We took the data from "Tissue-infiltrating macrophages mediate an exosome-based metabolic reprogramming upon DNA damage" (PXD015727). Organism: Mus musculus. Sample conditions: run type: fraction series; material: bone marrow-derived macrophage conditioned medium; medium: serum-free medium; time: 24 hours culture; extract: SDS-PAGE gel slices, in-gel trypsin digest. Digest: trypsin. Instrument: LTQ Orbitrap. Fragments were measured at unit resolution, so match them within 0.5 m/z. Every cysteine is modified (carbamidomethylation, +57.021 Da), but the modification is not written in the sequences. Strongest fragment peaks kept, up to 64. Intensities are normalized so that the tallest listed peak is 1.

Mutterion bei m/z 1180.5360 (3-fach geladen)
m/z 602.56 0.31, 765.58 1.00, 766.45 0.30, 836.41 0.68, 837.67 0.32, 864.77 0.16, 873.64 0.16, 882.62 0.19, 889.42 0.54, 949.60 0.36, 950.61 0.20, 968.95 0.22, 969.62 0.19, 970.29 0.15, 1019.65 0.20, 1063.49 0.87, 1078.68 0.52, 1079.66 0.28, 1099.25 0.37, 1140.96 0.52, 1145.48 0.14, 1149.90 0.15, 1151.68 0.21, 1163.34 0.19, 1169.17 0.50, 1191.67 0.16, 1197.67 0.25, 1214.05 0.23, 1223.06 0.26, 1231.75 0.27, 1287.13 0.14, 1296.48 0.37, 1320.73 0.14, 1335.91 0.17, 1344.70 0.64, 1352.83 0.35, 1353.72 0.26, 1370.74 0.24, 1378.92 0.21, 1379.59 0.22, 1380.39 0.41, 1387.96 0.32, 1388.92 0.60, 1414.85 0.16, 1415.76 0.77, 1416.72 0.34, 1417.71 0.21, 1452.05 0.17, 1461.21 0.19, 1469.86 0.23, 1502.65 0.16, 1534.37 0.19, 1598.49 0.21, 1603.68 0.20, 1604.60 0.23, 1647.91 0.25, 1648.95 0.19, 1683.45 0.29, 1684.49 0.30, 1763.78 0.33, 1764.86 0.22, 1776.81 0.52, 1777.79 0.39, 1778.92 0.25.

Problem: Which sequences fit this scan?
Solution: YLSNAYAREEFASTCPDDEEIELAYEQVAR [secure]

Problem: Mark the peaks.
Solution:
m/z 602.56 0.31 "y(5)", 765.58 1.00 "y(6)", 766.45 0.30 "y(6) M+1", 836.41 0.68 "y(7)", 837.67 0.32 "none", 864.77 0.16 "none", 873.64 0.16 "b(15)-H2O^2+", 882.62 0.19 "b(15)^2+", 889.42 0.54 "none", 949.60 0.36 "y(8)", 950.61 0.20 "y(8) M+1", 968.95 0.22 "y(16)^2+", 969.62 0.19 "none", 970.29 0.15 "none", 1019.65 0.20 "y(17)^2+", 1063.49 0.87 "none", 1078.68 0.52 "y(9)", 1079.66 0.28 "y(9) M+1", 1099.25 0.37 "none", 1140.96 0.52 "none", 1145.48 0.14 "none", 1149.90 0.15 "none", 1151.68 0.21 "none", 1163.34 0.19 "y(20)-H2O^2+", 1169.17 0.50 "none", 1191.67 0.16 "y(10)", 1197.67 0.25 "b(10)", 1214.05 0.23 "none", 1223.06 0.26 "none", 1231.75 0.27 "b(21)^2+", 1287.13 0.14 "b(22)-H2O^2+", 1296.48 0.37 "b(22)^2+", 1320.73 0.14 "y(11)", 1335.91 0.17 "none", 1344.70 0.64 "b(11)", 1352.83 0.35 "b(23)^2+", 1353.72 0.26 "none", 1370.74 0.24 "none", 1378.92 0.21 "none", 1379.59 0.22 "none", 1380.39 0.41 "none", 1387.96 0.32 "b(24)^2+", 1388.92 0.60 "none", 1414.85 0.16 "y(24)^2+", 1415.76 0.77 "b(12)", 1416.72 0.34 "b(12) M+1", 1417.71 0.21 "none", 1452.05 0.17 "none", 1461.21 0.19 "none", 1469.86 0.23 "b(25)^2+", 1502.65 0.16 "b(13)", 1534.37 0.19 "b(26)^2+", 1598.49 0.21 "b(27)^2+", 1603.68 0.20 "b(14)", 1604.60 0.23 "b(14) M+1", 1647.91 0.25 "b(28)^2+", 1648.95 0.19 "none", 1683.45 0.29 "b(29)^2+", 1684.49 0.30 "none", 1763.78 0.33 "b(15)", 1764.86 0.22 "b(15) M+1", 1776.81 0.52 "y(15)", 1777.79 0.39 "y(15) M+1", 1778.92 0.25 "none".

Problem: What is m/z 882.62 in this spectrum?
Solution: Identity of m/z 882.62: b(15)^2+ - the first 15 residues (YLSNAYAREEFASTC), charge 2+.

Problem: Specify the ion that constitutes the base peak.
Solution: For m/z 765.58, the assignment is y(6): the last 6 residues (YEQVAR), charge 1+.

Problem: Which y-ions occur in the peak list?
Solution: y5, y6, y7, y8, y9, y10, y11, y15, y16, y17 and y24.

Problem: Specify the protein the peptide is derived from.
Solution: Chloride intracellular channel protein 1 (Clic1, Q9Z1Q5), residues 209 to 238.